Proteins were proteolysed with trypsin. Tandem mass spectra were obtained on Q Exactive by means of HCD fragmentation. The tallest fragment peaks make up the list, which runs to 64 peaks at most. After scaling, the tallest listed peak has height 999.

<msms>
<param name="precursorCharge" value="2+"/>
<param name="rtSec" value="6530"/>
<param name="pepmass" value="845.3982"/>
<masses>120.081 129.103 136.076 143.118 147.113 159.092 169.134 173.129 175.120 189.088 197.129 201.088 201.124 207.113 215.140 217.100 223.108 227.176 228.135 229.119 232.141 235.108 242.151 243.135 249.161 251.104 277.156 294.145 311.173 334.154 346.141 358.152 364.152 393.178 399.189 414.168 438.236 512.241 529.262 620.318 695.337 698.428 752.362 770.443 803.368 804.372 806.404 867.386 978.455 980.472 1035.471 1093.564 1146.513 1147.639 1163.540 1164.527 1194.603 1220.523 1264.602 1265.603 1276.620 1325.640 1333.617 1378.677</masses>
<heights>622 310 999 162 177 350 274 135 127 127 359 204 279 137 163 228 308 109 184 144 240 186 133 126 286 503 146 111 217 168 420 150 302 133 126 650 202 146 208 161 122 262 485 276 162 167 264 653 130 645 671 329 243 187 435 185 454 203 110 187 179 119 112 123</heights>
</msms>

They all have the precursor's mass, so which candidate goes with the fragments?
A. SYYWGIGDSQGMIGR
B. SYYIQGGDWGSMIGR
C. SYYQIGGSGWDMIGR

B.

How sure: very strong
Interpreted peaks: 175.12 [y1]; 232.14 [y2]; 620.32 [y6]; 806.40 [y7]; 978.46 [y9]; 1035.47 [y10]; 1163.54 [y11]; 1276.62 [y12]; 251.10 [b2]; 414.17 [b3]; 1146.51 [y11-17]; 223.11 [a2]; 136.08 [immonium Y]; 159.09 [immonium W]